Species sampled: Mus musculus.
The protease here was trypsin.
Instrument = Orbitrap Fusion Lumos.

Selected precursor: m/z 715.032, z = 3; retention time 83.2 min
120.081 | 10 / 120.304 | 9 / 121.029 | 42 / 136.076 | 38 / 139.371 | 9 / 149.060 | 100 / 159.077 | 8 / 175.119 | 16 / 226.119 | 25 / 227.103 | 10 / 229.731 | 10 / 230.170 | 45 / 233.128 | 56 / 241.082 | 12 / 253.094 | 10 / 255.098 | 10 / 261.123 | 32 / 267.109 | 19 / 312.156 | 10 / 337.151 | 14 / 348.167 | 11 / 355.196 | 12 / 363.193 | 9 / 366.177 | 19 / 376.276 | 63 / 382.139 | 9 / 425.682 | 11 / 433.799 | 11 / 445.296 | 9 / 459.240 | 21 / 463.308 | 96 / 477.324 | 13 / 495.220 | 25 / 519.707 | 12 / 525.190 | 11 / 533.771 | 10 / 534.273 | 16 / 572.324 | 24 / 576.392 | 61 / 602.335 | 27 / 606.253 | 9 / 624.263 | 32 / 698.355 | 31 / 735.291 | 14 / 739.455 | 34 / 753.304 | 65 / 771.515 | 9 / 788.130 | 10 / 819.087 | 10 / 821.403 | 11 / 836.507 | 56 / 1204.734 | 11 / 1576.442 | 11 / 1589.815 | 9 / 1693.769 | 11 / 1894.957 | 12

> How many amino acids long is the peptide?
It has 16 residues.

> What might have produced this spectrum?
  LDHEEEPQLSEPYLSK[TMT6plex] | 99%

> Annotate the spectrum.
136.08	Imm-Y
226.12	internal-PQ
227.10	internal-EP
230.17	tag ion
233.13	internal-PY-28
253.09	internal-DH
261.12	internal-PY
267.11	internal-HE
348.17	b3-18
366.18	b3
376.28	y1
382.14	internal-DHE
425.68	b7^2+
445.30	y2-18
463.31	y2
495.22	b4
576.39	y3
606.25	b5-18
624.26	b5
735.29	b6-18
739.46	y4
753.30	b6
836.51	y5

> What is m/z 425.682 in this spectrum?
The annotation at m/z 425.682 is b7^2+, which stands for the first 7 residues (LDHEEEP), charge 2+.

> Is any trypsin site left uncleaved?
Missed sites: 0.

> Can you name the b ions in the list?
b3, b4, b5, b6 and b7.

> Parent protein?
Ganglioside-induced differentiation-associated protein 1-like 1 (Gdap1l1, Q8VE33), residues 198 to 213.